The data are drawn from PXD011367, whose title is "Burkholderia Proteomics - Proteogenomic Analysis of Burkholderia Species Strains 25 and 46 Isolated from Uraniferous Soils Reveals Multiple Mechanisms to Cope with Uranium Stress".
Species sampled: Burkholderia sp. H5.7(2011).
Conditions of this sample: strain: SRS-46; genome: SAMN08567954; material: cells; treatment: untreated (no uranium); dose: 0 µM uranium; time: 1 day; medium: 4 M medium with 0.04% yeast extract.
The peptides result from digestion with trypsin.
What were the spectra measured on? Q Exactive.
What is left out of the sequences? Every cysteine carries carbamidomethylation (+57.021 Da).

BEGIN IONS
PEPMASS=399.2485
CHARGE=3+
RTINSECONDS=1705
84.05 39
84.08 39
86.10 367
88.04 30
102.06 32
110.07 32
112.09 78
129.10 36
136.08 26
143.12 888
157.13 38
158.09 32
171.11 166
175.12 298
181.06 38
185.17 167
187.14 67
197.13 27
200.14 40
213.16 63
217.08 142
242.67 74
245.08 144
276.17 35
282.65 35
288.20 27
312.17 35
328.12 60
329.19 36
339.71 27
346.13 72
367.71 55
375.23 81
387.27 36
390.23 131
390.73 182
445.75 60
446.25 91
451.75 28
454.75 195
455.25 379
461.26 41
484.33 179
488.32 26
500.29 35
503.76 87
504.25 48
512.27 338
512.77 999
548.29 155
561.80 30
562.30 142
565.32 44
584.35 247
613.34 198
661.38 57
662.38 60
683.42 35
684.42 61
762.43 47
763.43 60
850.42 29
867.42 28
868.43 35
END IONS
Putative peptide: RVTAAGGVPVLR
Match confidence: 0.90
Other contenders: none close
Modified residues: none
Chemical formula: C52H94N18O14
Monoisotopic mass: 1194.7197 Da
Bonds covered: 5 of 11
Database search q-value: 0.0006
Protein: Ribose-5-phosphate isomerase A (rpiA, A0ABD4E326)
Residues: 150-161
Precursor neutral mass: 1194.724 Da
Peak annotations: y1 (175.12); y2 (288.20); y3 (387.27); y4 (484.33); y4(2+) (242.67); b7 (613.34); y1-NH3 (158.09); Imm-L/I (86.10); Imm-R-NH3 (112.09)